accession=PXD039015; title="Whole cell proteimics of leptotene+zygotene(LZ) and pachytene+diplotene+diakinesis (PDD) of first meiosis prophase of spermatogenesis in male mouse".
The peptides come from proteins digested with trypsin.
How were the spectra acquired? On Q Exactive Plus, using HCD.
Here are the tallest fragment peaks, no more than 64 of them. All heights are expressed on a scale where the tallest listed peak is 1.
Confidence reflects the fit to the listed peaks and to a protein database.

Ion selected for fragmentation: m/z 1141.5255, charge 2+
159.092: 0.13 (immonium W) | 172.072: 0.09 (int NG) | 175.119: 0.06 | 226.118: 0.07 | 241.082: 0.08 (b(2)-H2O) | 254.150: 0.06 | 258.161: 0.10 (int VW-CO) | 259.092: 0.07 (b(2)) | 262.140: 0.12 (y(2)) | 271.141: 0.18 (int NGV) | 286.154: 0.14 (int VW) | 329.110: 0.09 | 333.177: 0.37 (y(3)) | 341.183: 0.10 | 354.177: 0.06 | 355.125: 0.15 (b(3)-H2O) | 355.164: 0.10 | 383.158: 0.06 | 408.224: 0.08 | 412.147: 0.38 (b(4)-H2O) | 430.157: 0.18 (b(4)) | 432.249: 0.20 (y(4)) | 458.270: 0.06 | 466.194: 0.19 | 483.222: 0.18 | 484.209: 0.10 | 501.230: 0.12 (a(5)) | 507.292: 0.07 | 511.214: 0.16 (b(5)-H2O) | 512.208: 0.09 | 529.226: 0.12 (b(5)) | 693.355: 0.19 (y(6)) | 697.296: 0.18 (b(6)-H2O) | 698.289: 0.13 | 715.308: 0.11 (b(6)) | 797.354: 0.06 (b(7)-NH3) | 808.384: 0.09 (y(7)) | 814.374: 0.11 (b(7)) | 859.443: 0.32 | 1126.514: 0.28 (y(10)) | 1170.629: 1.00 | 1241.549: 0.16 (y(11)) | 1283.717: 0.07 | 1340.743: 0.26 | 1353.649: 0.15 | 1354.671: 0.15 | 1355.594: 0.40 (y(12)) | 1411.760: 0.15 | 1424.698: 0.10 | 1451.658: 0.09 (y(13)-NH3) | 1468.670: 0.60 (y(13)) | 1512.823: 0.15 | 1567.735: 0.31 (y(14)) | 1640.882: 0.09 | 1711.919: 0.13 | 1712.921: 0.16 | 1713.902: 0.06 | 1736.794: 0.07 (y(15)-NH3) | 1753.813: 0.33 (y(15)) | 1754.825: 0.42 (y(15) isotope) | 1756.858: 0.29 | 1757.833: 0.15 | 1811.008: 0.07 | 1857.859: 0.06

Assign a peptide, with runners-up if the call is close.
  EENGVWVLNDGNFDNFVADK	99%

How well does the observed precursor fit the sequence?
Taking 1141.5216 as the calculated m/z, the error equals +3.4 ppm.

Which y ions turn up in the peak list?
y2, y3, y4, y6, y7, y10, y11, y12, y13, y14 and y15.